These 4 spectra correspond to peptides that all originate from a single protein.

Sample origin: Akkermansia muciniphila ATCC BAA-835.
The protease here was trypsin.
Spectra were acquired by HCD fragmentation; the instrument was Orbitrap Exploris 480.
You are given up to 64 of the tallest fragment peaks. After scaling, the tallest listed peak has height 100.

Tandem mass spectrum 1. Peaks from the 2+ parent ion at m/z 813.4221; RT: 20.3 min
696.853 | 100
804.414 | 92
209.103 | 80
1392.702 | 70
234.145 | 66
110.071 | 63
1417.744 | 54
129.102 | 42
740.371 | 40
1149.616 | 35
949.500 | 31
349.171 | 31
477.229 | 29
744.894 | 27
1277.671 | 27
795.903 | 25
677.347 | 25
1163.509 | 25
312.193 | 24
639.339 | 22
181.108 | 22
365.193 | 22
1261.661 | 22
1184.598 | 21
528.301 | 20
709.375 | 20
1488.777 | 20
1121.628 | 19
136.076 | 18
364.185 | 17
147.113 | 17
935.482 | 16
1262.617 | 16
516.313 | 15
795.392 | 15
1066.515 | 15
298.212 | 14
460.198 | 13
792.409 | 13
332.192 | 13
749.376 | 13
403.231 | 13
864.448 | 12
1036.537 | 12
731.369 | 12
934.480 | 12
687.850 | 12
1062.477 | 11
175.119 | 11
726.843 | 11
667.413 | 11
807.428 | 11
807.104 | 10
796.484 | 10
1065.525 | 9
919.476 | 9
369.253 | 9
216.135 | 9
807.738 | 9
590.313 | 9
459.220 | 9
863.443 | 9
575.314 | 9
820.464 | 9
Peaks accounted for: 110.071 [immonium H]; 129.102 [y1-H2O]; 147.113 [y1]; 181.108 [a2]; 209.103 [b2]; 216.135 [y2-H2O]; 234.145 [y2]; 349.171 [y3]; 365.193 [b4]; 459.220 [y4-H2O]; 460.198 [y4-NH3]; 477.229 [y4]; 575.314 [b10(2+)]; 590.313 [y5]; 639.339 [b11(2+)]; 677.347 [y6]; 687.850 [b12-H2O(2+)]; 696.853 [b12(2+)]; 709.375 [y12(2+)]; 731.369 [b13-H2O(2+)]; 740.371 [b13(2+)]; 744.894 [y13(2+)]; 804.414 [p-H2O(2+)]; 820.464 [b7]; 919.476 [y8]; 949.500 [b8]; 1036.537 [b9]; 1121.628 [a10]; 1149.616 [b10]; 1261.661 [y10]; 1277.671 [b11]; 1392.702 [b12]; 1417.744 [y12]; 1488.777 [y13]
Peptide call: HAGVWRIESIQDSK
Confidence in the match: confident, 99%

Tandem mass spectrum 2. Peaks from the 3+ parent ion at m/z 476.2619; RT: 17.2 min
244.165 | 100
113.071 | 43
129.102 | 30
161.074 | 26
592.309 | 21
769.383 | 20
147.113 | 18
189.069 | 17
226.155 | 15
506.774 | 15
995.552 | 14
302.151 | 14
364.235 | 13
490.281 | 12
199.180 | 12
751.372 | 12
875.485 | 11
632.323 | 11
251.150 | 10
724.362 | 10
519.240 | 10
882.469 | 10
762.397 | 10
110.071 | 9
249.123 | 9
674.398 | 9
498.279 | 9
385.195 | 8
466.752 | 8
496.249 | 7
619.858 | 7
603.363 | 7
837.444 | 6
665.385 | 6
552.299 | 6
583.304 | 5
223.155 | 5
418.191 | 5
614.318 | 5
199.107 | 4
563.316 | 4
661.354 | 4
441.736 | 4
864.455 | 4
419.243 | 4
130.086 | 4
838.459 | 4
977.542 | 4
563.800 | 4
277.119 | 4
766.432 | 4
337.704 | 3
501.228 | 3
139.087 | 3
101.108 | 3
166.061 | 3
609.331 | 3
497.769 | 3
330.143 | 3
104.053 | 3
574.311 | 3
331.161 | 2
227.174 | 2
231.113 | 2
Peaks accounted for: 101.108 [immonium K]; 104.053 [immonium M]; 110.071 [immonium H]; 129.102 [y1-H2O]; 130.086 [y1-NH3]; 147.113 [y1]; 161.074 [a2]; 189.069 [b2]; 199.180 [internal LI-CO]; 223.155 [internal IH-CO]; 226.155 [y2-H2O]; 227.174 [internal LI]; 244.165 [y2]; 251.150 [internal IH]; 302.151 [b3]; 331.161 [internal SKD]; 364.235 [internal LIH]; 418.191 [internal SSKD]; 497.769 [y9-H2O(2+)]; 506.774 [y9(2+)]; 552.299 [b5]; 563.316 [y10(2+)]; 583.304 [b11-H2O(2+)]; 592.309 [b11(2+)]; 619.858 [y11(2+)]; 632.323 [b12-NH3(2+)]; 661.354 [y6]; 665.385 [b6]; 762.397 [y7]; 766.432 [b7]; 875.485 [y8]
Peptide call: GMLIHLTSSKDPK
Confidence in the match: confident, 99%

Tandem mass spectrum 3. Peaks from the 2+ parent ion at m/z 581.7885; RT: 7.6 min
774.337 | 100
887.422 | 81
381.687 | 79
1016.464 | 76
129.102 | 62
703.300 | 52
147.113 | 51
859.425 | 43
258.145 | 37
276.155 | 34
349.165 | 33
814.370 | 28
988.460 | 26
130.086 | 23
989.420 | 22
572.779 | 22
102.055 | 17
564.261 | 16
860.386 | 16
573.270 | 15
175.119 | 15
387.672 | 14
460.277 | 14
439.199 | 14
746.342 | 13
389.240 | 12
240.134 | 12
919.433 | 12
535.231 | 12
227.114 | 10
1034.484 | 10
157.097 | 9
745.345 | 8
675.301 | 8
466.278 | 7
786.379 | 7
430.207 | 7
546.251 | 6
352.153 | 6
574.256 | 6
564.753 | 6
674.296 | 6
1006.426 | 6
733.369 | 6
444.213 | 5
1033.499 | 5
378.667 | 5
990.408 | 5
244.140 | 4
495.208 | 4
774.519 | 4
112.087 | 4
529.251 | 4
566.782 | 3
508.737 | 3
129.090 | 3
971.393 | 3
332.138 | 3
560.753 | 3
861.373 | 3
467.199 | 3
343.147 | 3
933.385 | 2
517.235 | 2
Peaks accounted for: 102.055 [immonium E]; 112.087 [immonium R-NH3]; 129.102 [y1-H2O]; 130.086 [y1-NH3]; 147.113 [y1]; 227.114 [b2-NH3]; 244.140 [b2]; 258.145 [y2-H2O]; 276.155 [y2]; 343.147 [b7-H2O(2+)]; 352.153 [b7(2+)]; 378.667 [b8-H2O(2+)]; 387.672 [b8(2+)]; 389.240 [y3]; 430.207 [b4]; 444.213 [b9(2+)]; 460.277 [y4]; 508.737 [b10(2+)]; 517.235 [b5]; 572.779 [p-H2O(2+)]; 573.270 [p-NH3(2+)]; 574.256 [b6]; 675.301 [a7]; 703.300 [b7]; 733.369 [y7]; 746.342 [a8]; 774.337 [b8]; 859.425 [a9]; 887.422 [b9]; 919.433 [y9]; 1016.464 [b10]
Peptide call: SRGESGEALEK
Confidence in the match: confident, 99%

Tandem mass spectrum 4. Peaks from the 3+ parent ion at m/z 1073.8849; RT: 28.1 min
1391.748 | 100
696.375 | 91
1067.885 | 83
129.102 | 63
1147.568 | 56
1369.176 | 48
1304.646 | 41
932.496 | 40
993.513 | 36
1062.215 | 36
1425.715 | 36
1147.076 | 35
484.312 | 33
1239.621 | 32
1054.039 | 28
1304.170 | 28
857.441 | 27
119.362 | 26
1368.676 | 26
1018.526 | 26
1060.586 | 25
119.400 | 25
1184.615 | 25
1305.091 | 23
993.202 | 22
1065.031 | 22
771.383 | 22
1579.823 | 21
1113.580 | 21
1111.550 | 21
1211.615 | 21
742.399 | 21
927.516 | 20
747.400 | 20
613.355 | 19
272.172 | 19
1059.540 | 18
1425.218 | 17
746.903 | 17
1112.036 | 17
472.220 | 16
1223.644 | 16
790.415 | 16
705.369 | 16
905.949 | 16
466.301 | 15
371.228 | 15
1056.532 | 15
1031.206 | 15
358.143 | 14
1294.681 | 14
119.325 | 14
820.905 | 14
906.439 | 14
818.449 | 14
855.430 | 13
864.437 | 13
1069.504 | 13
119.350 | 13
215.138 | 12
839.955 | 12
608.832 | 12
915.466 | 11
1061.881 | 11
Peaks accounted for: 215.138 [a2]; 272.172 [y2]; 358.143 [internal PME]; 371.228 [b3]; 466.301 [b4-H2O]; 484.312 [b4]; 613.355 [b5]; 696.375 [y12(2+)]; 705.369 [y6]; 742.399 [b6]; 746.903 [y13(2+)]; 747.400 [y13(2+)+i]; 771.383 [b14(2+)]; 790.415 [y14(2+)]; 818.449 [y7]; 820.905 [b15(2+)]; 839.955 [y15(2+)]; 855.430 [b16-H2O(2+)]; 864.437 [b16(2+)]; 905.949 [b17-H2O(2+)]; 906.439 [b17-NH3(2+)]; 915.466 [y8-NH3]; 927.516 [b8]; 932.496 [y8]; 1018.526 [y18(2+)]; 1054.039 [y19(2+)]; 1060.586 [y9]; 1067.885 [p-H2O(3+)]; 1111.550 [y20(2+)]; 1113.580 [b10]; 1147.076 [y21(2+)]; 1147.568 [y21(2+)+i]; 1184.615 [b11]; 1223.644 [y10]; 1239.621 [y23(2+)]; 1294.681 [y11]; 1304.170 [y24(2+)]; 1368.676 [y25(2+)]; 1369.176 [y25(2+)+i]; 1391.748 [y12]; 1425.218 [y26(2+)]; 1425.715 [y26(2+)+i]; 1579.823 [y14]
Peptide call: ELKLEEGKADAPMEVSTPAYKNLNTAFPR
Confidence in the match: confident, 99%

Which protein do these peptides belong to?
HNH Cas9-type domain-containing protein (Amuc_2010, B2UP49).

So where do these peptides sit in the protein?
ELKLEEGKADAPMEVSTPAYKNLNTAFPR (171-199), SRGESGEALEK (432-442), GMLIHLTSSKDPK (1025-1037), HAGVWRIESIQDSK (1038-1051).

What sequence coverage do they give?
Sequence coverage: 67/1101 residues, 6%.